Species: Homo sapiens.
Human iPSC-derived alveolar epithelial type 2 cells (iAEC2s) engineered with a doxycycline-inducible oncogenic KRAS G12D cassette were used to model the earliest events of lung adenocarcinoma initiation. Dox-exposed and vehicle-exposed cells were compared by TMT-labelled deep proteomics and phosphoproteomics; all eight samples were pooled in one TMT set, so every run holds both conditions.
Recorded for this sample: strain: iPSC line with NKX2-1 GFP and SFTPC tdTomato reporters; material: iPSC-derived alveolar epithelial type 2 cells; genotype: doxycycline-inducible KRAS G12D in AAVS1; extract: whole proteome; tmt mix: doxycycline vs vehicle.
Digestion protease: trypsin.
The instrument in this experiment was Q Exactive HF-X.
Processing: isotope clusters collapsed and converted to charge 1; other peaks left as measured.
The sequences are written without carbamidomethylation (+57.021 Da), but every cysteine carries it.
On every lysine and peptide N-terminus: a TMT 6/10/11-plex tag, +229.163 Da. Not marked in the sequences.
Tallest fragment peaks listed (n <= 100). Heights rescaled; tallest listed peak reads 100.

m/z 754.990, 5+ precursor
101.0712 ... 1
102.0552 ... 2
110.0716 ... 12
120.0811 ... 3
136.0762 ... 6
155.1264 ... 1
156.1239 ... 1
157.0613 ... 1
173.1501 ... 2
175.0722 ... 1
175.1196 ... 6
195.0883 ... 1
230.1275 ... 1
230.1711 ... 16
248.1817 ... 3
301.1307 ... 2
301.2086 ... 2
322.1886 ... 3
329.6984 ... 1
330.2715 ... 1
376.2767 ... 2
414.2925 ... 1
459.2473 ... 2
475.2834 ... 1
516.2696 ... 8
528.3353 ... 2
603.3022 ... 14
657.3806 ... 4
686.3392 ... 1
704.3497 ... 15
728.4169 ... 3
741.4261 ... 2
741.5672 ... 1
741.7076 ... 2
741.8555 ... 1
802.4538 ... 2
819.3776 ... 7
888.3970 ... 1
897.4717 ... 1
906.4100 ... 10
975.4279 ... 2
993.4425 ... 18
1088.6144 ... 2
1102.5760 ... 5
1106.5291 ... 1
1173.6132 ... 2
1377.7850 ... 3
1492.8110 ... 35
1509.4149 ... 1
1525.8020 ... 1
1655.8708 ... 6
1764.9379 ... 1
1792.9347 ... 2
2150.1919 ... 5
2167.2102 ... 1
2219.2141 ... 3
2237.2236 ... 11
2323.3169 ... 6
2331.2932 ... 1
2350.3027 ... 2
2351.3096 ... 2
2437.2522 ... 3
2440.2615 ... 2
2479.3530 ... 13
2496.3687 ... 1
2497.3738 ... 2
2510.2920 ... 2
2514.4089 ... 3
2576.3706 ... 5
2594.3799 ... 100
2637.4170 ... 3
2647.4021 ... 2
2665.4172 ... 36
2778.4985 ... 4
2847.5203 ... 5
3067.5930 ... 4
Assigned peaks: E immonium 102.0552, H immonium 110.0716, F immonium 120.0811, Y immonium 136.0762, int(SS-H2O) 157.0613, int(SS) 175.0722, y1 175.1196, int(GH) 195.0883, y3²⁺ 230.1275, tag ion 230.1711, int(YH) 301.1307, b1 301.2086, y2 322.1886, b2 414.2925, y3 459.2473, y4 516.2696, b3 528.3353, y5 603.3022, b4 657.3806, y6-H2O 686.3392, y6 704.3497, b5 728.4169, y7 819.3776, y8-H2O 888.3970, y8 906.4100, y9-H2O 975.4279, y9 993.4425, y10 1106.5291, b8 1377.7850, b9 1492.8110, b10 1655.8708, a11 1764.9379, b11 1792.9347, b12 2150.1919, b13-H2O 2219.2141, b13 2237.2236, b14 2350.3027, b14 M+1 2351.3096, b15 2479.3530, b16-H2O 2576.3706, b16 2594.3799, a17 2637.4170, b17-H2O 2647.4021, b17 2665.4172, b18 2778.4985, b19-H2O 2847.5203, b21 3067.5930
Rank 1: AINEAYKEDYHKSLEDALSSDTSGHFR (almost certain, 99%)
Chemical formula: C157[13C]12H259N40[15N]3O54; Theoretical neutral mass: 3769.9156 Da; From protein: Annexin A6 (ANXA6, P08133); Residues: 472-498; Organism: Homo sapiens; Neutral mass: 3769.914 Da